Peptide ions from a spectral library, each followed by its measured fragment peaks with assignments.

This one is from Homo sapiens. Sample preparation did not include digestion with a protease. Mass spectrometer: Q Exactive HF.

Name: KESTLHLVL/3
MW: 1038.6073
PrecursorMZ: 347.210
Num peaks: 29
83.697 42
84.082 33 Imm-K-NH3
86.097 541 Imm-L/I
97.065 23
100.113 12
110.072 149 Imm-H
115.076 20
123.081 11
129.103 40
130.774 32
130.783 12
130.789 12
132.102 170 y_1
169.086 34
251.151 15 int(LH)
313.166 16
541.297 16 b_5-H2O
559.310 125 b_5
589.302 13
668.375 84 a_6
678.359 11 b_6-H2O
679.342 55 b_6-NH3
695.430 17
696.369 999 b_6
781.456 86 a_7
792.428 28 b_7-NH3
809.453 296 b_7
880.528 54 a_8
908.522 34 b_8
Reliability: 99%